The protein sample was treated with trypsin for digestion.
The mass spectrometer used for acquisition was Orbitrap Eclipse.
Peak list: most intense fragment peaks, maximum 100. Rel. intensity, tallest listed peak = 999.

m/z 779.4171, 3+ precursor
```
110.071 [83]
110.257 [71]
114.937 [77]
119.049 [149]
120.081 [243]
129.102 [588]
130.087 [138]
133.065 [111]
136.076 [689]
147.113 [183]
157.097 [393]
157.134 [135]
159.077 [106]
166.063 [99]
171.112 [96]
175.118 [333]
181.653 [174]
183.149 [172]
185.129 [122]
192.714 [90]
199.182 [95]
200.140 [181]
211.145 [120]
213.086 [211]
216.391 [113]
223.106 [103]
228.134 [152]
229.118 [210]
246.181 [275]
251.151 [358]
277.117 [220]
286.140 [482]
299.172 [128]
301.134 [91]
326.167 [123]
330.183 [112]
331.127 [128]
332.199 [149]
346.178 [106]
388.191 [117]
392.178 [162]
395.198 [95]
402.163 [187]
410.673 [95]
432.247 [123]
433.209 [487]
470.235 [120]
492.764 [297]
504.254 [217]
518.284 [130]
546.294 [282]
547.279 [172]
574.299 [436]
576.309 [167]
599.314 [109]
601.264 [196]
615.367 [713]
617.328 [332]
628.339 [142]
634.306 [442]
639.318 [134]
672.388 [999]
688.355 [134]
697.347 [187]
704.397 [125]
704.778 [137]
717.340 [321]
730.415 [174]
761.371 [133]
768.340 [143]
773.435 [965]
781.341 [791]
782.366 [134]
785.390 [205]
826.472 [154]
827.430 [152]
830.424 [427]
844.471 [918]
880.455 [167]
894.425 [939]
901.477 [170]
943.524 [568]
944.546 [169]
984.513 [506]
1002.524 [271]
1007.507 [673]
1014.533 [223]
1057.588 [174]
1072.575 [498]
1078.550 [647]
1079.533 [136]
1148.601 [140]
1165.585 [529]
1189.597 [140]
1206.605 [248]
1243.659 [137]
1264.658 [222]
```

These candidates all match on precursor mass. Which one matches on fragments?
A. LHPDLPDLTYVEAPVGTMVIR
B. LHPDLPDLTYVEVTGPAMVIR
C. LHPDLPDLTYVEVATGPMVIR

C fits best. Matched b and y fragment ions: 10 for A, 11 for B and 14 for C.

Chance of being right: 0.99
Fragment matches: 175.118 y1+, 615.367 y5+, 672.388 y6+, 773.435 y7+, 844.471 y8+, 943.524 y9+, 1072.575 y10+, 251.151 b2+, 576.309 b5+, 901.477 b8+, 1002.524 b9+, 1165.585 b10+, 1264.658 b11+, 697.347 b12++, 826.472 y8-H2O+, 827.430 y8-NH3+, 984.513 b9-H2O+, 492.764 b9-H2O++, 574.299 b10-H2O++, 688.355 b12-H2O++, 392.178 int. YVE, 110.071 imm(H), 136.076 imm(Y)
Likely also present: GVEFIAINTDAQALLM(+15.99)SDADVK (3+, m/z 779.73): 147.113 y1+, 157.097 b2+, 246.181 y2+, 286.140 b3+, 432.247 y4+, 433.209 b4+, 546.294 b5+, 617.328 b6+, 634.306 y6+, 730.415 b7+, 781.341 y7+, 894.425 y8+, 1007.507 y9+, 1078.550 y10+, 1206.605 y11+